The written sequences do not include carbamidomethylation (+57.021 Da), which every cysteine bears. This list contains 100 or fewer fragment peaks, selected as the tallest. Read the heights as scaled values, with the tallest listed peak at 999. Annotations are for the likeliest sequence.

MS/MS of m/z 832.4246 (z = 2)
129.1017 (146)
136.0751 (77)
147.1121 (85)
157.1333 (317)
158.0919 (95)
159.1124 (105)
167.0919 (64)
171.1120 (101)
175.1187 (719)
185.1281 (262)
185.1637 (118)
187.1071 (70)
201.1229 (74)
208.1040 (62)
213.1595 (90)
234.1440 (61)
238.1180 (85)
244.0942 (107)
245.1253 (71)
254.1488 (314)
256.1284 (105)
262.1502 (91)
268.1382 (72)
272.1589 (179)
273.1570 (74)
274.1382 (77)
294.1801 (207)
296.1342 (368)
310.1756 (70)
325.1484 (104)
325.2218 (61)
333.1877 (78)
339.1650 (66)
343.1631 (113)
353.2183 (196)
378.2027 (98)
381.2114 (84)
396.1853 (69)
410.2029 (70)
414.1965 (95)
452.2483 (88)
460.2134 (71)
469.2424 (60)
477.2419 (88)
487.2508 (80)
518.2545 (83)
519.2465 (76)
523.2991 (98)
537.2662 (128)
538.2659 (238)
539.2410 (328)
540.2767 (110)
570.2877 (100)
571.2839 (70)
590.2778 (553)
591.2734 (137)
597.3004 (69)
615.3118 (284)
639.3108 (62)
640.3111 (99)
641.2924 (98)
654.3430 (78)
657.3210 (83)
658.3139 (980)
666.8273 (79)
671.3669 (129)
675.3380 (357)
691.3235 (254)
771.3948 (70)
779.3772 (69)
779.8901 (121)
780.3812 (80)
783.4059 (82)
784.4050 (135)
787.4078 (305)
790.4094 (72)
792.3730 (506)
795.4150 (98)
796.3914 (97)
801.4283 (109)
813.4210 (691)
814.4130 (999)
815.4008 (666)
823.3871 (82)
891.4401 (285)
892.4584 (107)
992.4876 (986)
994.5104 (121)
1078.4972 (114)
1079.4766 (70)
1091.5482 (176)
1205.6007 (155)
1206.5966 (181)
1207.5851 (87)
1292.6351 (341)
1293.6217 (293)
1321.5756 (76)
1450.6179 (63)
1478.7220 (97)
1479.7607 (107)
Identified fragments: 147.11: y1+ +K, 234.14: y2+ +S, 378.20: y4+ +GS, 590.28: y6+ +PD, 691.32: y7+ +T, 792.37: y8+ +T, 891.44: y9+ +V, 992.49: y10+ +T, 1091.55: y11+ +V, 1205.60: y12+ +N, 1292.64: y13+ +S, 1478.72: y15+ +SV, 185.13: b2+ +AI, 272.16: b3+ +S, 671.37: b7+, 129.10: y1-H2O+, 787.41: y16-H2O++, 254.15: b3-H2O+, 353.22: b4-H2O+, 654.34: b7-NH3+, 157.13: a2+, 256.13: internal SVS-H2O, 274.14: internal SVS, 1206.60: y12+ M+1
Suggested sequence: AISVSNVTVTTPDGSSK with an M+1 precursor
ID confidence: moderate
Other contenders: AISVSN(+0.98)VTVTTPDGSSK - very weak
Deamidation and a 13C precursor both add about 1 Da.
Measured neutral mass: 1662.835 Da (M+1 peak)

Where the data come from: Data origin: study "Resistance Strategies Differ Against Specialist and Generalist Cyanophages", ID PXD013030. Conditions of this sample: organism: Synechococcus; treatment: uninfected. Proteolysis was carried out with trypsin. MS/MS on Q Exactive, fragmentation by HCD.